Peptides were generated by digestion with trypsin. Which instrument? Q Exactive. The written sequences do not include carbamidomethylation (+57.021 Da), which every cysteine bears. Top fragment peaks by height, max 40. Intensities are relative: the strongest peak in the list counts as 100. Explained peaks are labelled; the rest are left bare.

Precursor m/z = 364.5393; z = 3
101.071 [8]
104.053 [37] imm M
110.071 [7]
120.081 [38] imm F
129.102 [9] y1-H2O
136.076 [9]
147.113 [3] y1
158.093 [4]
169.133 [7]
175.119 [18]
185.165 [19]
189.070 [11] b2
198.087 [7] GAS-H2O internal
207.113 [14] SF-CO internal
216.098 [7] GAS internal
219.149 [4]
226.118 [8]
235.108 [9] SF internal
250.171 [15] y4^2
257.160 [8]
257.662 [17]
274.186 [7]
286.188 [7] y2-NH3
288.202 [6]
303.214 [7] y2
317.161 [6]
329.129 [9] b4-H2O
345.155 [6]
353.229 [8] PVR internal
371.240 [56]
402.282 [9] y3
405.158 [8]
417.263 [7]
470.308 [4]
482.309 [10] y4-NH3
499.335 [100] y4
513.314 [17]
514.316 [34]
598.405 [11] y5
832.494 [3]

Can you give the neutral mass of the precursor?
(m/z − 1.00728) × 3 = 1090.596 Da.

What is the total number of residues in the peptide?
Peptide length = 10 residues.

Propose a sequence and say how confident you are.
{"MGASFVPVRK": "99%"}

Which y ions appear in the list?
y1, y2, y3, y4 and y5.